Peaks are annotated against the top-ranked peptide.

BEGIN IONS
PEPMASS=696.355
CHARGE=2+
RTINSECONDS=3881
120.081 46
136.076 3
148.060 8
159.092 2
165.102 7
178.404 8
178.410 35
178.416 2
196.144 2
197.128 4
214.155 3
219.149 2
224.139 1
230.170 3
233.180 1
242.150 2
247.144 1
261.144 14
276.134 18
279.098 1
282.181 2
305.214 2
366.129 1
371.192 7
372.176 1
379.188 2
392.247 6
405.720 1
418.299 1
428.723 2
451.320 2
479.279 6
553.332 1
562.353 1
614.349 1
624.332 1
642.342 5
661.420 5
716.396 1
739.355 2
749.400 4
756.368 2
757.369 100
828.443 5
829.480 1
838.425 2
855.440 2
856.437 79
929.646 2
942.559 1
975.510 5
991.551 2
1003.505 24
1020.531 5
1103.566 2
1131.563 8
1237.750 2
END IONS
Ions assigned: imm. F (120.081), imm. Y (136.076), y1 (148.060), int. QL-CO (214.155), int. VF-CO (219.149), int. QL (242.150), int. VF (247.144), y2 (261.144), int. FQ (276.134), int. YD (279.098), tag ion (305.214), int. SYD (366.129), y3-H2O (371.192), y3-NH3 (372.176), b1 (392.247), b2 (479.279), a3 (614.349), b3-H2O (624.332), b3 (642.342), b4-H2O (739.355), b4 (757.369), a5 (828.443), b5-H2O (838.425), b5 (856.437), a6 (975.510), b6 (1003.505), a7 (1103.566), b7 (1131.563)
Sequences that fit:
1) [TMTpro]-SSYDVFQLE (prob. 0.99)
Mods: a TMTpro tag on the N-terminus | Elemental formula: C57[13C]7H95N11[15N]2O21 | Calculated mass: 1390.6941 Da | Matched intensity: 77% | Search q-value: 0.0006 | Observed mass: 1390.695 Da | Cleavage: one end was not made by the enzyme

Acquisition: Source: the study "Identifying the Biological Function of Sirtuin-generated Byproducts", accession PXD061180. The sample originates from Homo sapiens. Recorded for this sample: strain: HCT116; material: cell lysate; extract: soluble fraction after 48-58 °C heat gradient; multiplexed treatments: water control, O-acetyl-ADP-ribose, ADP-ribose, nicotinamide, NAD, AMP (1 mM each). The sample was digested using trypsin. Fragment spectra were generated by HCD and measured on Orbitrap Fusion Lumos.